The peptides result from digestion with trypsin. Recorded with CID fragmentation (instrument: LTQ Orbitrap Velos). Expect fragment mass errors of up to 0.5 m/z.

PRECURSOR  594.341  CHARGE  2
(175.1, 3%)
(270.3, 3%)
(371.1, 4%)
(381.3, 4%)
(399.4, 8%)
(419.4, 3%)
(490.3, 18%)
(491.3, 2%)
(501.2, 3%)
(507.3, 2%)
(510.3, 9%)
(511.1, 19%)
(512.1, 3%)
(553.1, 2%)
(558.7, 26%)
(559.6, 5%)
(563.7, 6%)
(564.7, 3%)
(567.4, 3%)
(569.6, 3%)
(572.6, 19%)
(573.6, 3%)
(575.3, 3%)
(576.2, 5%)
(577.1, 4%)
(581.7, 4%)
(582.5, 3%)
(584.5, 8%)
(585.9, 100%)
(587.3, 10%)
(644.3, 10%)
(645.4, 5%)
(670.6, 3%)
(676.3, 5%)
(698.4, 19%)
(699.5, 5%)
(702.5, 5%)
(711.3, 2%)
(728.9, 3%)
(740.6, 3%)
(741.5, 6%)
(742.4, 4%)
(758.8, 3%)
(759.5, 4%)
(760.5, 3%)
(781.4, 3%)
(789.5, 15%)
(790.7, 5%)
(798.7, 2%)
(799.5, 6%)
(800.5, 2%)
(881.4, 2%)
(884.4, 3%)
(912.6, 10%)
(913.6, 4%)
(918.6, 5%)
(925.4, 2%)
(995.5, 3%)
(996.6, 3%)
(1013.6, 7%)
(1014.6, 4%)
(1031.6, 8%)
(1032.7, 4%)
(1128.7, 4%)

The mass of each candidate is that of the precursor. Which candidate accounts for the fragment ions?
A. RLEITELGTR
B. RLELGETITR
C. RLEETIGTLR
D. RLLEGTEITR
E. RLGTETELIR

Chosen: B (RLELGETITR).

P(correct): 99%
Annotation: 175.1: y1, 270.3: b2, 381.3: b3-H2O, 399.4: b3, 490.3: y4, 491.3: y4+i, 676.3: y6, 698.4: b6, 699.5: b6+i, 781.4: b7-H2O, 789.5: y7, 790.7: y7+i, 799.5: b7, 800.5: b7+i, 912.6: b8, 913.6: b8+i, 918.6: y8, 995.5: b9-H2O, 1031.6: y9, 1032.7: y9+i